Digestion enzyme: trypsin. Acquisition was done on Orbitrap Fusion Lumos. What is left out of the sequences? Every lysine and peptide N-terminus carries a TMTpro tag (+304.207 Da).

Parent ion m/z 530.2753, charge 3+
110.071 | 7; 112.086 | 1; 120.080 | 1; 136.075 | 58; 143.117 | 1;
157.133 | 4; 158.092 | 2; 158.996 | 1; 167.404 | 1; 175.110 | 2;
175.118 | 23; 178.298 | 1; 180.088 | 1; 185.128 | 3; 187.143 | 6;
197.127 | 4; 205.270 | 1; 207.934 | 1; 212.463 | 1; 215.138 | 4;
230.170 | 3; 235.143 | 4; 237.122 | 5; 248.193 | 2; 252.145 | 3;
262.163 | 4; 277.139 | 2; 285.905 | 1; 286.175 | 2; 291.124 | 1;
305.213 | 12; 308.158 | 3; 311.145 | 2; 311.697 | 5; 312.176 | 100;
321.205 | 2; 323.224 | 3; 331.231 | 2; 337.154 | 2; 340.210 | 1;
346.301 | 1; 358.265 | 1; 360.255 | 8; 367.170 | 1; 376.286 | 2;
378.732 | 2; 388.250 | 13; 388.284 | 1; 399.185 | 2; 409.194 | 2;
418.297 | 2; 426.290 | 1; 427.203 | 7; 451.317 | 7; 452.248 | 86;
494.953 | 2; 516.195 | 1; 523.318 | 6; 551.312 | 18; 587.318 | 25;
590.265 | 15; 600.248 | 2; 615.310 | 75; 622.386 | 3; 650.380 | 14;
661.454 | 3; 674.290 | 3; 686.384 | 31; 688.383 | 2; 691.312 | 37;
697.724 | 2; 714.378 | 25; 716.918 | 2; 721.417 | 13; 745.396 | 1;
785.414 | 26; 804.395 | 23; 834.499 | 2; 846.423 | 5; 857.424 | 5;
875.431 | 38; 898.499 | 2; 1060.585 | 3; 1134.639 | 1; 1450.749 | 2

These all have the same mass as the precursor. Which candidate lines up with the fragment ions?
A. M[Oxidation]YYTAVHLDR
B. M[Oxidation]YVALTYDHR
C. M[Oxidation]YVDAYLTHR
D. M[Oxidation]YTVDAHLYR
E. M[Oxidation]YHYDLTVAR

M[Oxidation]YVALTYDHR, candidate B.

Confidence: 0.99
Ion assignments: 110.071 -> immonium H, 112.086 -> immonium R-NH3, 136.075 -> immonium Y, 157.133 -> internal AL-CO, 158.092 -> y1-NH3, 175.118 -> y1, 185.128 -> internal AL, 187.143 -> internal LT-CO, 197.127 -> internal LT-H2O, 215.138 -> internal LT, 286.175 -> internal ALT, 305.213 -> cleaved tag, 312.176 -> y2, 337.154 -> y5-H2O 2+, 409.194 -> y3-H2O, 427.203 -> y3, 452.248 -> b1, 551.312 -> b2-CH4SO, 587.318 -> a2, 590.265 -> y4, 615.310 -> b2, 650.380 -> b3-CH4SO, 674.290 -> y5-NH3, 686.384 -> a3, 691.312 -> y5, 714.378 -> b3, 721.417 -> b4-CH4SO, 785.414 -> b4, 804.395 -> y6, 834.499 -> b5-CH4SO, 857.424 -> y7-H2O, 875.431 -> y7, 898.499 -> b5